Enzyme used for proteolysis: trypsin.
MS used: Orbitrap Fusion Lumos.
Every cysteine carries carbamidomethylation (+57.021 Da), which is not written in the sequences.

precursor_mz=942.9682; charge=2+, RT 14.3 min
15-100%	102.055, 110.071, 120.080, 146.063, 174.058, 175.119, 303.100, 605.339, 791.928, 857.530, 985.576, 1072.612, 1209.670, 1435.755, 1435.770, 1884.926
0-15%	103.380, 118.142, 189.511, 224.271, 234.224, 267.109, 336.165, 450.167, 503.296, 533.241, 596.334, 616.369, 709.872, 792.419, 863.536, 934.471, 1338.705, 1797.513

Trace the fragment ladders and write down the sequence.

Precursor m/z 942.9682 at 2+ works out to 1883.922 Da neutral mass.

From a start of water plus a proton (19.018), the y ions read from the C-terminal end:
y1 175.119: +156.101 = R
y 503.296: +328.177 = a gap of unknown composition
y 616.369: +113.073 = L/I
y 857.530: +241.161 = tentatively K + L/I, or L/I + Q, order unknown
y 985.576: +128.046 = Q
y 1072.612: +87.036 = S
y 1209.670: +137.058 = H
y 1338.705: +129.035 = E
y 1435.770: +97.065 = P
MH+ exceeds the last y ion by 449.16, corresponding to a gap of unknown composition

b ions, from the N-terminus, starting at a proton (1.007):
b1 174.058: +173.051 = M with the terminal +42.01
b2 303.100: +129.042 = E
b3 450.167: +147.067 = F

Partial sequence: [Acetyl]-MEFPEHSQ<241.161>L<328.177>R. L = Leu or Ile.

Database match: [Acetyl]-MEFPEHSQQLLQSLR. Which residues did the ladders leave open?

241.161 = QL (calculated 241.143)
328.177 = QSL (calculated 328.175)
Its calculated mass is 1883.920 Da, and the precursor gives 1883.922.

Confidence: 99%
Assigned peaks: E immonium = 102.055, H immonium = 110.071, F immonium = 120.080, a1 = 146.063, b1 = 174.058, y1 = 175.119, int EH = 267.109, b2 = 303.100, b3 = 450.167, y4 = 503.296, y10-H2O^2 = 596.334, y10^2 = 605.339, y5 = 616.369, y12-NH3^2 = 709.872, y13^2 = 791.928, y7 = 857.530, prec-NH3^2 = 934.471, y8 = 985.576, y9 = 1072.612, y10 = 1209.670, y11 = 1338.705, y12 = 1435.770, prec = 1884.926